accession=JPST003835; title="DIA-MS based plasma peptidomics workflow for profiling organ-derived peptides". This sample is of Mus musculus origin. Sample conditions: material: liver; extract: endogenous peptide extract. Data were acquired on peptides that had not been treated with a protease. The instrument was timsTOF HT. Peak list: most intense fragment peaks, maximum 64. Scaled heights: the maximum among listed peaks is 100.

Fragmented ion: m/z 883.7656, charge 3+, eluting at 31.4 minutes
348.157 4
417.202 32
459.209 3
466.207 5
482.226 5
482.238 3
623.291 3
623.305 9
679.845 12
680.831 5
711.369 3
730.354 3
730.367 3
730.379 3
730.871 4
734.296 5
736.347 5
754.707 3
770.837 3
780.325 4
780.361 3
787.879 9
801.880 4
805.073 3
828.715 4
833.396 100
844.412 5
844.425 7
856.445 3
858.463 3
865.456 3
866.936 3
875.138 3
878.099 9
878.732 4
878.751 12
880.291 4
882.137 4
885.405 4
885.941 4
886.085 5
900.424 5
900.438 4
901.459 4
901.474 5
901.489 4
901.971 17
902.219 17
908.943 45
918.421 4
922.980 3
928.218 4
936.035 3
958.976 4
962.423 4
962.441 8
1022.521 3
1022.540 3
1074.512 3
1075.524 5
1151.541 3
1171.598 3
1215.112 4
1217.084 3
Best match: AFEEEQALRGNLTDLEPNGVRSGM[+15.9949] [0.99]
Monoisotopic mass: 2648.2500 Da | Precursor mass error: +9.4 ppm | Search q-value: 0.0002 | From protein: 4-hydroxyphenylpyruvate dioxygenase (Hpd, P49429) | Neutral mass: 2648.275 Da | Stretches of unproven order: A1-E3, G10-N11, N18-V20, R21-M24
What each peak is:
833.396  y8
908.943  b16++
417.202  y8++
679.845  b12++
787.879  b14++
962.441  y9
736.347  y7
900.424  b8-H2O
734.296  b6
466.207  y4
844.412  b15++
1075.524  y10
918.421  b8
730.871  b13++ isotope
348.157  b3
922.980  y17++
730.367  b13++
1022.521  y19++
459.209  int TDLE
1074.512  b9
623.291  b11++
1151.541  y21++